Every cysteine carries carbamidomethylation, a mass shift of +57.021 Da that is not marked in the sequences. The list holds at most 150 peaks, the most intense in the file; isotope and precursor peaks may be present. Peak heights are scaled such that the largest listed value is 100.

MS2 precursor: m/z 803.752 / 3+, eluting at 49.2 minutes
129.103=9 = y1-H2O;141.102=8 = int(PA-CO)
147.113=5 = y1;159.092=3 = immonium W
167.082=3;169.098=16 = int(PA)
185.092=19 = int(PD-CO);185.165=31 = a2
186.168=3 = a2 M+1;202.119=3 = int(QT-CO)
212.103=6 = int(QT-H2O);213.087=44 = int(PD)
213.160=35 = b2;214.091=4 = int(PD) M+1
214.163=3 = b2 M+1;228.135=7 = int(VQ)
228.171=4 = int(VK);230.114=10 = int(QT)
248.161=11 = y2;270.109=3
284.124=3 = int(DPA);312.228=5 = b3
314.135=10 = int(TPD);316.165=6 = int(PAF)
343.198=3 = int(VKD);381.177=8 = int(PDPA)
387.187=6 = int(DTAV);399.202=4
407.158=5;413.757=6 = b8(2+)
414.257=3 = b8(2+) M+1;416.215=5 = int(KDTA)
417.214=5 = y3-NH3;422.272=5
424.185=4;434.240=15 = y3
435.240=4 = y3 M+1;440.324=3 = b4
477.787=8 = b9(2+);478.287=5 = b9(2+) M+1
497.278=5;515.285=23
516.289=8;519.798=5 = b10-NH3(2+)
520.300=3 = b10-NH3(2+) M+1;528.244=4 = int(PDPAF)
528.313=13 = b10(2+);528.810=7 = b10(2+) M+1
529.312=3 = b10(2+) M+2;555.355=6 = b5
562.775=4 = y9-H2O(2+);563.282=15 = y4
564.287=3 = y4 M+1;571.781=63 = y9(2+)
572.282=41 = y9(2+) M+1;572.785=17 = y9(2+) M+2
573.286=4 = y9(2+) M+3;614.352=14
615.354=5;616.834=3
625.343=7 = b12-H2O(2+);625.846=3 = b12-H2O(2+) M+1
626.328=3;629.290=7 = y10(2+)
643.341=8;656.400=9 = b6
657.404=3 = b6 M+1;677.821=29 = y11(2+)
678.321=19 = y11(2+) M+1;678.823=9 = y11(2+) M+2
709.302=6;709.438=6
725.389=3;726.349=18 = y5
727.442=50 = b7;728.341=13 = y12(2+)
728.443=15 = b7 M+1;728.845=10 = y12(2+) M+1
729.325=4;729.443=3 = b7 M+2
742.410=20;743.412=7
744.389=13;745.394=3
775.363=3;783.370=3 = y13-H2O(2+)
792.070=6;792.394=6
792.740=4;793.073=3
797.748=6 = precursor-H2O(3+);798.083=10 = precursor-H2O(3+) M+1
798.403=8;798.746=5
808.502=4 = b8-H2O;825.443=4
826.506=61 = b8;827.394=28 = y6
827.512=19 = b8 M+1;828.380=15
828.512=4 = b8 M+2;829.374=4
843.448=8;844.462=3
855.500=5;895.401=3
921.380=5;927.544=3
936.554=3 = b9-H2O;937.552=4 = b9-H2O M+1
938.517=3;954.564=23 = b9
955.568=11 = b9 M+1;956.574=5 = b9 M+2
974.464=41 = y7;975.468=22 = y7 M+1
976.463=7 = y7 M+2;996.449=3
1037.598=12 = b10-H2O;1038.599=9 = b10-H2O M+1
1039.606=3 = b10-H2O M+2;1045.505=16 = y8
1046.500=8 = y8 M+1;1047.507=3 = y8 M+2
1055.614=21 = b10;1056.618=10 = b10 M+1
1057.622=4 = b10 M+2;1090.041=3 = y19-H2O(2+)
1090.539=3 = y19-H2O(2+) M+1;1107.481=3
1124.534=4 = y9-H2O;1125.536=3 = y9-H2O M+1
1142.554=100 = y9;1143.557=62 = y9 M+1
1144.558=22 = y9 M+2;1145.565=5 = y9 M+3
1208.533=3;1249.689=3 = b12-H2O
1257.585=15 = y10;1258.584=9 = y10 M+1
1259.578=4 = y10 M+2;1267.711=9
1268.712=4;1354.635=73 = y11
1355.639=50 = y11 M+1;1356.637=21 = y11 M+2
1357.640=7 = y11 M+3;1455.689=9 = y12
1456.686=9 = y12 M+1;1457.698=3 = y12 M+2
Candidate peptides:
- VLVKDTAVQTPDPAFTYEWTK - firm
Elemental formula: C112H169N25O34; From protein: Uncharacterized protein C19orf44 (C19orf44, Q9H6X5); Organism: Homo sapiens; Observed mass: 2408.234 Da; Order taken from the database: V1-L2

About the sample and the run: The sample comes from Homo sapiens. Digestion: trypsin. Note that fragmentation was by HCD.